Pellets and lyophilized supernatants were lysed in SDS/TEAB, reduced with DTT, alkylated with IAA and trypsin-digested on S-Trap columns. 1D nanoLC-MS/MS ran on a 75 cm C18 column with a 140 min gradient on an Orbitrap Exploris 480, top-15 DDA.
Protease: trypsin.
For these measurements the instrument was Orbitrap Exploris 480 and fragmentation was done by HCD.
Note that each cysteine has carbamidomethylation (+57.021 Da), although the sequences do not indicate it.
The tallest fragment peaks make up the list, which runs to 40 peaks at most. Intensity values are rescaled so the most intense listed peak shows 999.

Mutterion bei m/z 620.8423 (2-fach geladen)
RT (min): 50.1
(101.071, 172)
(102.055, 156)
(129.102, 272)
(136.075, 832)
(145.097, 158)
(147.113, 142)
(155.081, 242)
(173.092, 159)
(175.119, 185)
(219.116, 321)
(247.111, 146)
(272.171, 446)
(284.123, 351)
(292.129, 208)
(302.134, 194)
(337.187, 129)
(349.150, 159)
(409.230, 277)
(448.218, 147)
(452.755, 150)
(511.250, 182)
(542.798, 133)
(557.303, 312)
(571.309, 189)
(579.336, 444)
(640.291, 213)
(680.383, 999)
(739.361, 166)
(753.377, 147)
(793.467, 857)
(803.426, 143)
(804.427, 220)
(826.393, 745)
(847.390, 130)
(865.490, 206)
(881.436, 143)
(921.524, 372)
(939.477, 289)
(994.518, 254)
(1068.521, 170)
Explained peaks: 175.119 -> y1 +R; 272.171 -> y2 +P; 409.230 -> y3 +H; 579.336 -> y5 +GI; 680.383 -> y6 +T; 793.467 -> y7 +L; 921.524 -> y8 +Q; 542.798 -> y9++ +Y; 571.309 -> y10++ +G; 448.218 -> b4; 452.755 -> y8-NH3++; 129.102 -> a2; 292.129 -> int. YQ; 349.150 -> int. GYQ; 101.071 -> imm. Q; 136.075 -> imm. Y
Likeliest peptide: VGYQLTGIHPR 0.99
Modifications: none; Calculated mass: 1239.6724 Da; Error: -1.9 ppm; Cleavages seen: 9 of 10; Neutral mass: 1239.670 Da; Residues the ladder does not order: G7-I8
Probable second peptide in the scan: ATEISVEGYSGK (2+, m/z 620.81): 147.113 -> y1; 173.092 -> b2; 302.134 -> b3; 511.250 -> y5; 640.291 -> y6; 739.361 -> y7; 826.393 -> y8; 939.477 -> y9; 1068.521 -> y10